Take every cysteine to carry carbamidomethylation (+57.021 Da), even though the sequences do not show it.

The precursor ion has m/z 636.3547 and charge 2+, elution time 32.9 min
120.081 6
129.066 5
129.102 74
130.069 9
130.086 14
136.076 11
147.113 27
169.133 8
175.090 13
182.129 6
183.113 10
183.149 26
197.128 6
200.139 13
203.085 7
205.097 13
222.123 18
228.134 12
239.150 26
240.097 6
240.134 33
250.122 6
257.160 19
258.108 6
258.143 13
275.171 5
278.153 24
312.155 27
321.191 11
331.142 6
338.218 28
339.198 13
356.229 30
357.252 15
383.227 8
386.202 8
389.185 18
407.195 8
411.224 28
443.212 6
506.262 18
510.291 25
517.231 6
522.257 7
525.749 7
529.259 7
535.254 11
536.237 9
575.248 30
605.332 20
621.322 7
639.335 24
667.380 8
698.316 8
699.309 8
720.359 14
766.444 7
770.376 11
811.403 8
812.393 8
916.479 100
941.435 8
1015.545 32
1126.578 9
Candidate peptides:
1. KQVPVDVVEMK 99%
Modifications: none | Formula: C56H98N14O17S | Calculated mass: 1270.6955 Da | Error: -0.5 ppm | Bonds covered: 8 of 10 | Protein's organism: Homo sapiens | Neutral mass: 1270.695 Da
Peak identities:
* 129.10 = y1-H2O
* 130.09 = y1-NH3
* 147.11 = y1
* 169.13 = internal VP-CO
* 197.13 = internal VP
* 200.14 = internal QV-CO
* 228.13 = internal QV
* 239.15 = b2-H2O
* 240.13 = b2-NH3
* 257.16 = b2
* 278.15 = y2
* 312.16 = internal PVD
* 338.22 = b3-H2O
* 339.20 = b3-NH3
* 356.23 = b3
* 389.19 = y3-H2O
* 407.20 = y3
* 411.22 = internal VPVD
* 443.21 = internal DVVE
* 506.26 = y4
* 510.29 = internal PVDVV
* 605.33 = y5
* 639.34 = internal PVDVVE
* 667.38 = b6
* 720.36 = y6
* 766.44 = b7
* 916.48 = y8
* 1015.55 = y9
* 1126.58 = y10-NH3
Likely also present: MAQELYMEQK (2+), giving b2 203.09, y2 275.17, b3 331.14, y4 535.25, y5 698.32, y6 811.40

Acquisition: The sample originates from Homo sapiens. The data were collected using HCD fragmentation.